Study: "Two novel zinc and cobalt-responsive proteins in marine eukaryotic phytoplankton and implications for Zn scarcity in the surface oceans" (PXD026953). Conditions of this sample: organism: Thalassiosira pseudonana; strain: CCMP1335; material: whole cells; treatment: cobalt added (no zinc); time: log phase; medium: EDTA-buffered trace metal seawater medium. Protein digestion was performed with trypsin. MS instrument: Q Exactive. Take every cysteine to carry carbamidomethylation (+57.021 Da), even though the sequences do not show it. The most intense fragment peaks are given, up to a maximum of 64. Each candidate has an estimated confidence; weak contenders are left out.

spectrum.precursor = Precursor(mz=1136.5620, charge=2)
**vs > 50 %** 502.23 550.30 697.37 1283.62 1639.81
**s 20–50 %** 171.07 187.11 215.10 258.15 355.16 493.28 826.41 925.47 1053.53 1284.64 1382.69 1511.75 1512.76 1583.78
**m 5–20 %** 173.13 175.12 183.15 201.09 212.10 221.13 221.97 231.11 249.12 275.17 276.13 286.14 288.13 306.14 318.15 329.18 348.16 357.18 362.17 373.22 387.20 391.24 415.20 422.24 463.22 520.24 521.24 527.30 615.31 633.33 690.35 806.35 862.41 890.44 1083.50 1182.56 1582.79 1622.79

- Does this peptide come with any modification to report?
  No modifications to list.

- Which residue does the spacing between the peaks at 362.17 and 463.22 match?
  Between the peaks lies a gap of 101.05, matching threonine (T), for which the residue mass is 101.05.

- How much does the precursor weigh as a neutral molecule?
  2271.109 Da, which is the difference m/z − 1.00728 multiplied by 2.

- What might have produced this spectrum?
  1. DVFTGIGAEVTEQVEFGAFQK (very strong, 99%)

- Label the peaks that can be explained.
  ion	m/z
y2	275.17
y3	422.24
y4	493.28
y5	550.30
y6	697.37
y7	826.41
y8	925.47
y9	1053.53
y10	1182.56
y11	1283.62
y12	1382.69
y13	1511.75
y14	1582.79
y15	1639.81
b2	215.10
b3	362.17
b4	463.22
b5	520.24
b6	633.33
b7	690.35
b9	890.44
y2-NH3	258.15
y15-NH3	1622.79
b5-H2O	502.23
b6-H2O	615.31
a2	187.11
internal AE	201.09
internal FT-CO	221.13
internal FT-H2O	231.11
internal FT	249.12
internal FQ	276.13
internal FTG-H2O	288.13
internal FTG	306.14
internal TGIG	329.18
internal EQV	357.18
y13 isotope	1512.76
y14 isotope	1583.78

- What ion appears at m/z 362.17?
  Ion: b3. m/z: 362.17. Corresponds to the first 3 residues (DVF), charge 1+.